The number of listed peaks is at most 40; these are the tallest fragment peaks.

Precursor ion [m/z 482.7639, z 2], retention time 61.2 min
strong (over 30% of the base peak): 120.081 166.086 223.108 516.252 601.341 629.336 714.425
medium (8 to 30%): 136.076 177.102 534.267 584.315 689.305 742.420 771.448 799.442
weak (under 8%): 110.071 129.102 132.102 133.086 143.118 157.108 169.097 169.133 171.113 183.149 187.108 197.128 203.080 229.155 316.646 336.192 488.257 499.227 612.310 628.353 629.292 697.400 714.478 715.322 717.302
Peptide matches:
- RNTSGILGF - 99%
Modifications: none; Molecular formula: C42H69N13O13; Matched intensity: 78%; Backbone bonds with an ion: 4 of 8; Species: Homo sapiens; Observed mass: 963.513 Da
Ion assignments:
- immonium F, 120.081
- GI-CO internal, 143.118
- y1, 166.086
- GI internal, 171.113
- y2, 223.108
- y3, 336.192
- a5, 488.257
- b5-NH3, 499.227
- b5, 516.252
- a6, 601.341
- b6-NH3, 612.310
- b6, 629.336
- a7, 714.425
- b7, 742.420
- a8, 771.448
- b8, 799.442

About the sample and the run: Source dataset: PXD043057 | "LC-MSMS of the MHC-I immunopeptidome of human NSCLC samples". The sample was prepared from Homo sapiens. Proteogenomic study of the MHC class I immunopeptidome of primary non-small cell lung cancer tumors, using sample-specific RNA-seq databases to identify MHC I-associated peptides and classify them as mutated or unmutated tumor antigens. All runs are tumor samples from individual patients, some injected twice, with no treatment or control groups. Conditions of this sample: material: lung tumor tissue; clinical group: non-small cell lung carcinoma; extract: MHC class I immunoprecipitation (W6/32), eluted peptides. No enzymatic digestion preceded the measurement of these peptides. The measurements were made on orbitrap.